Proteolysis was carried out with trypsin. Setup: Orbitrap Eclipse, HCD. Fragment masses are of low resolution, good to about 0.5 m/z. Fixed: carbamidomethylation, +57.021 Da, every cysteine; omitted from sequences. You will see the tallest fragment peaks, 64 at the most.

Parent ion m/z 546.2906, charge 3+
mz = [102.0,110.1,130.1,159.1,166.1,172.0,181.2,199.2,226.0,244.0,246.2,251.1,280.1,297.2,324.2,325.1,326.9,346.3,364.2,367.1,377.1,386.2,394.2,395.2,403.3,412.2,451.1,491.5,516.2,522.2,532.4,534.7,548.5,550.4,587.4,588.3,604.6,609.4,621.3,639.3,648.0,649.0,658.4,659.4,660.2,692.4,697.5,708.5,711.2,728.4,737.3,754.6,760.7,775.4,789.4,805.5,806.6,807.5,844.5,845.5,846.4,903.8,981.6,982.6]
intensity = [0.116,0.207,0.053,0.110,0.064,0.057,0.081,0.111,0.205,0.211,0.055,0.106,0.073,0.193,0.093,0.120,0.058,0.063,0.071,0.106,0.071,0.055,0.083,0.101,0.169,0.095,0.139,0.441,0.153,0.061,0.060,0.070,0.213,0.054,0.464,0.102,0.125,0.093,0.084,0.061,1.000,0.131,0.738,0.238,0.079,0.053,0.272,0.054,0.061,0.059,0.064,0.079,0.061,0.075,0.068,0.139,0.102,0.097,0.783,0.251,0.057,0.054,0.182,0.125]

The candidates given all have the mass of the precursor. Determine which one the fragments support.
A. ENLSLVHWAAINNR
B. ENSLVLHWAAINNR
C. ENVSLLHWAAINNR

It is C, ENVSLLHWAAINNR. Number of matched b and y ions: 10 for A, 10 for B and 12 for C.

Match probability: 99%
Peaks accounted for: 403.3 is y3 +NNR, 516.2 is y4 +I, 587.4 is y5 +A, 658.4 is y6 +A, 844.5 is y7 +W, 981.6 is y8 +H, 491.5 is y8++, 604.6 is y10++ +LL, 648.0 is y11++ +S, 697.5 is y12++ +V, 754.6 is y13++ +N, 244.0 is b2 +EN, 386.2 is y3-NH3, 325.1 is b3-H2O, 412.2 is b4-H2O, 775.4 is b7-H2O, 110.1 is Imm-H, 159.1 is Imm-W, 588.3 is y5 M+1, 659.4 is y6 M+1, 845.5 is y7 M+1, 982.6 is y8 M+1